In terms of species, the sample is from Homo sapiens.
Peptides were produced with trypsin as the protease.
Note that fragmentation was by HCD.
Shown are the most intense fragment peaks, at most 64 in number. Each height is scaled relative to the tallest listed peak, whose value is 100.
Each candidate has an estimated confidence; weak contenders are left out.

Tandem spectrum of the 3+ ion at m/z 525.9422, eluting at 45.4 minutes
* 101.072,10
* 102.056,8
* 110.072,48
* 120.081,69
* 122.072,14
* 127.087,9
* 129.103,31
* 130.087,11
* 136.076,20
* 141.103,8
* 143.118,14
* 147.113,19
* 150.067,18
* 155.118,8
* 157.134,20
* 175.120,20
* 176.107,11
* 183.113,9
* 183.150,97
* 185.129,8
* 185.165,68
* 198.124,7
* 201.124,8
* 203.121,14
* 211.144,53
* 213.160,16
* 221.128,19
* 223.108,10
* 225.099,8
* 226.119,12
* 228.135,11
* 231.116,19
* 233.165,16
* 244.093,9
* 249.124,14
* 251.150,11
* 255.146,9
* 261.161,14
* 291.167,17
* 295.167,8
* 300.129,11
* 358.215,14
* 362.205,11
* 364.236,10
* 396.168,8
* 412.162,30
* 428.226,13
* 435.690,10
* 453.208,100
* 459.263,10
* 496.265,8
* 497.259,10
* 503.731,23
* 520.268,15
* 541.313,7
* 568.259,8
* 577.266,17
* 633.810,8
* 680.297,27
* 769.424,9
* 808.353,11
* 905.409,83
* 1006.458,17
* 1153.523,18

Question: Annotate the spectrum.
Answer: 453.208 [y7²⁺], 905.409 [y7], 120.081 [imm(F)], 185.165 [a2], 680.297 [y5], 503.731 [y8²⁺], 175.120 [y1], 1153.523 [y9], 577.266 [y9²⁺], 1006.458 [y8], 213.160 [b2], 520.268 [y4], 358.215 [internal PLF], 808.353 [y6], 362.205 [internal LFT], 101.072 [imm(Q)], 459.263 [internal PLFT], 633.810 [y10²⁺], 568.259 [y9-H2O²⁺], 396.168 [y6-NH3²⁺]

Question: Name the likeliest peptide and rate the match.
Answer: VIPLFTPQC(cam)GKC(cam)R (99%)

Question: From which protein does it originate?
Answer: All-trans-retinol dehydrogenase [NAD(+)] ADH1B (ADH1B, P00325), residues 90 to 102; it is shared, with other genes numbering 1.